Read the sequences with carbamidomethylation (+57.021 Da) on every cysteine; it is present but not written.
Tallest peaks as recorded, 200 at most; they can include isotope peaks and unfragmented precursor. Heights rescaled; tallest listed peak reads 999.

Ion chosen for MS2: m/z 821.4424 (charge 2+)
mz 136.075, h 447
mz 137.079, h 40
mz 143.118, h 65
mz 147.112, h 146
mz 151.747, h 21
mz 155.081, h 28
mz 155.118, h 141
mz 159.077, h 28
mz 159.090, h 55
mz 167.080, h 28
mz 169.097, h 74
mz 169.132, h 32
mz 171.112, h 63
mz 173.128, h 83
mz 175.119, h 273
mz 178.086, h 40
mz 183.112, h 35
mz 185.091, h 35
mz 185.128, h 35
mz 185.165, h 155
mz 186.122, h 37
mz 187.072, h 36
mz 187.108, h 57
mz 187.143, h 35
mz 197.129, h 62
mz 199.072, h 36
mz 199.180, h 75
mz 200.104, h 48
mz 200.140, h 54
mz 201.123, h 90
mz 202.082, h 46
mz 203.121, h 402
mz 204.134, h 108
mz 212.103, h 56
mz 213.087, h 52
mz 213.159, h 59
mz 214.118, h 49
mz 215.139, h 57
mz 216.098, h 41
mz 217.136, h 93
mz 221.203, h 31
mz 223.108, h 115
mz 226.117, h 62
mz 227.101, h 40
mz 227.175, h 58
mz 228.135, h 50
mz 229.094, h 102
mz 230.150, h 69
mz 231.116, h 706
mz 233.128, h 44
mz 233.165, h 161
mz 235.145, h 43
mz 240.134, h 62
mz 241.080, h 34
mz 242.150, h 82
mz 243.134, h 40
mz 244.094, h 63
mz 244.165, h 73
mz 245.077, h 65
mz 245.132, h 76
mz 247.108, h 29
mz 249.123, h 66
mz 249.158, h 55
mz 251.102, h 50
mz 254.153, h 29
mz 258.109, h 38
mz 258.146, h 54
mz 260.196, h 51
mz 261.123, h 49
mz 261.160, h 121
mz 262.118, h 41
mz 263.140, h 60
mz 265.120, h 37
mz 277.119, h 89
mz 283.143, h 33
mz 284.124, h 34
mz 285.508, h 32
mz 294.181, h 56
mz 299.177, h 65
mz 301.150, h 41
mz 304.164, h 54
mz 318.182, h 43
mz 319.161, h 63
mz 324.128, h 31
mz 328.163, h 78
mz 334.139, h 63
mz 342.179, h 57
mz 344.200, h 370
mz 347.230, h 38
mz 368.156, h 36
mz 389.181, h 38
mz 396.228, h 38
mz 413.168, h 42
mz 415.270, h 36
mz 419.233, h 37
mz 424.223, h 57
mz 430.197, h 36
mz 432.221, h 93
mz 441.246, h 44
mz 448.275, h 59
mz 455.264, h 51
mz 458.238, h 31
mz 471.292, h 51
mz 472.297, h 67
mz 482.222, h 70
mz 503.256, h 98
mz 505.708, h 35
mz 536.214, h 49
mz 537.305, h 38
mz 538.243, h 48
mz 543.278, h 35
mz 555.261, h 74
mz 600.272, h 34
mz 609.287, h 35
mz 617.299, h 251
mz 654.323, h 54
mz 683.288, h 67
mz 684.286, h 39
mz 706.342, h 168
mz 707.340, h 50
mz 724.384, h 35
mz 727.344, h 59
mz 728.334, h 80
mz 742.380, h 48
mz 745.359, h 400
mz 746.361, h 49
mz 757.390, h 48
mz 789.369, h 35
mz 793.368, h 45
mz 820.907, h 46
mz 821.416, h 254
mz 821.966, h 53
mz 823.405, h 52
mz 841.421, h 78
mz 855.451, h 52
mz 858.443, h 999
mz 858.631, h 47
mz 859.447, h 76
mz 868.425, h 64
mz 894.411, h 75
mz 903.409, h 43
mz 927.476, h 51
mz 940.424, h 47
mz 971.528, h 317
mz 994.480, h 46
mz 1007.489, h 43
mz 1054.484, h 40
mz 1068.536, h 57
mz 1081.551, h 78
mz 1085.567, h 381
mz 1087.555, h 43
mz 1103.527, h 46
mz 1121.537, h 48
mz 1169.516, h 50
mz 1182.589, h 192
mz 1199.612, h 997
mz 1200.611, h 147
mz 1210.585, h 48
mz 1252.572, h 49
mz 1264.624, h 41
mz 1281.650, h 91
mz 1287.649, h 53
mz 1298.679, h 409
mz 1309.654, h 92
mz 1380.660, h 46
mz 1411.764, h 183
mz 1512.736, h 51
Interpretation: VMLVNNILQNAQER
ID confidence: 99%
Error: +2.1 ppm; Intensity explained: 53%; Backbone bonds with an ion: 12 of 13; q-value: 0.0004; Observed mass: 1640.870 Da; Stretches of unproven order: V1-M2
Annotated peaks:
m/z 858.44: y7+
m/z 1199.61: y10+
m/z 231.12: b2+
m/z 1298.68: y11+
m/z 203.12: a2+
m/z 745.36: y6+
m/z 1085.57: y9+
m/z 344.20: b3+
m/z 971.53: y8+
m/z 175.12: y1+
m/z 617.30: y5+
m/z 1182.59: y10-NH3+
m/z 1411.76: y12+
m/z 185.17: int(LV-CO)
m/z 1200.61: y10+ isotope
m/z 229.09: int(NN)
m/z 503.26: y4+
m/z 432.22: y3+
m/z 217.14: int(ML-CO)
m/z 1281.65: y11-NH3+
m/z 242.15: int(LQ)
m/z 728.33: y6-NH3+
m/z 328.16: int(VNN)
m/z 841.42: y7-NH3+
m/z 245.13: int(ML)
m/z 859.45: y7+ isotope
m/z 199.18: int(IL-CO)
m/z 727.34: y6-H2O+
m/z 213.16: int(LV)
m/z 227.18: int(IL)
m/z 1068.54: y9-NH3+
m/z 342.18: int(NNI)
m/z 654.32: b6-NH3+
m/z 200.14: int(NI-CO)
m/z 304.16: y2+
m/z 455.26: int(NNIL)
m/z 228.14: int(NI)
m/z 746.36: y6+ isotope
m/z 214.12: int(VN)
m/z 200.10: int(AQ)
m/z 441.25: int(LVNN)
m/z 258.11: int(QE)
m/z 186.12: int(VN-CO)
m/z 600.27: y5-NH3+

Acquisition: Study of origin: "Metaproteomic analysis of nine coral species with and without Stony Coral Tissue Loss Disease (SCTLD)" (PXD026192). Metaproteomic survey of the coral holobiont in nine reef-building coral species sampled as apparently healthy colonies or colonies with Stony Coral Tissue Loss Disease (SCTLD), to find molecular traits of disease progression shared across species. The runs here cover six species. Sample details: organism: Dichocoenia stokesii; material: coral nubbin (tissue with skeleton). Proteins were digested with trypsin. The instrument in this experiment was Orbitrap Fusion Lumos.